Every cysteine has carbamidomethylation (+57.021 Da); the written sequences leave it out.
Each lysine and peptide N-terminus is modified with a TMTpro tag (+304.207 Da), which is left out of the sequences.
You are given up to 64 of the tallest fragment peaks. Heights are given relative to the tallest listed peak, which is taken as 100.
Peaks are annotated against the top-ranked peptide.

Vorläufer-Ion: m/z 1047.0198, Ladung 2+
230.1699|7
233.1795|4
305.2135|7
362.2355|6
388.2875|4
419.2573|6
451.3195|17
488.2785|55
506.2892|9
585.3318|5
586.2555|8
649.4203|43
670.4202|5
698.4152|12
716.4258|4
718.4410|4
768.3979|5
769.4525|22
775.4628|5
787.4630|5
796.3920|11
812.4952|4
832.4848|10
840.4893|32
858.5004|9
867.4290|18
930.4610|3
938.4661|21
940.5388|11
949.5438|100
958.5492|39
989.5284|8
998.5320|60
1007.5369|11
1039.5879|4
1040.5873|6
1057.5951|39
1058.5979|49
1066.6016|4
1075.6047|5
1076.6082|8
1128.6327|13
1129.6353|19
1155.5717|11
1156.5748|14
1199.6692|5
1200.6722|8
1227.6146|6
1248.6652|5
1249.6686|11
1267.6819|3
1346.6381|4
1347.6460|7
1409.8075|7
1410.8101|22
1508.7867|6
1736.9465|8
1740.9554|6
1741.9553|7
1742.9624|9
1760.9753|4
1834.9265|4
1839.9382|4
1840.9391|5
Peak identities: 451.3195 (y1 +K), 649.4203 (y3 +PT), 930.4610 (y6 +GGS[Phospho]), 1155.5717 (y8 +PQ), 362.2355 (b1 +G), 419.2573 (b2 +G), 586.2555 (b3 +S[Phospho]), 796.3920 (b5 +PL), 867.4290 (b6 +A), 938.4661 (b7 +A), 718.4410 (y4-98), 775.4628 (y5-98), 832.4848 (y6-98), 1057.5951 (y8-98), 1128.6327 (y9-98), 1199.6692 (y10-98), 1409.8075 (y12-98), 488.2785 (b3-98), 585.3318 (b4-98), 698.4152 (b5-98), 769.4525 (b6-98), 840.4893 (b7-98), 1346.6381 (b12-98), 768.3979 (a5), 305.2135 (tag ion), 1058.5979 (y8-98 13C), 1156.5748 (y8 13C)
Peptide candidates:
1) GGS[Phospho]PLAAPQGGS[Phospho]PTK (prob. 99%)
Mods: phosphorylation on S3 and phosphorylation on S12 | Precursor error: -0.1 ppm | Bonds covered: 9 of 14 | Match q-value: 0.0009 | Taxon: Homo sapiens | Neutral mass: 2092.025 Da | Order not fixed by the main ion series: P4-L5, P8-Q9, G10-S12, P13-T14

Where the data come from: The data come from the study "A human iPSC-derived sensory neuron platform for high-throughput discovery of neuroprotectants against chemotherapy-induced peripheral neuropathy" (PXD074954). The sample was obtained from Homo sapiens. Conditions of this sample: run type: fraction series; extract: Fe-NTA phosphopeptide enrichment; fraction: 2. Protein digestion was performed with trypsin. MS/MS on Orbitrap Ascend, fragmentation by HCD.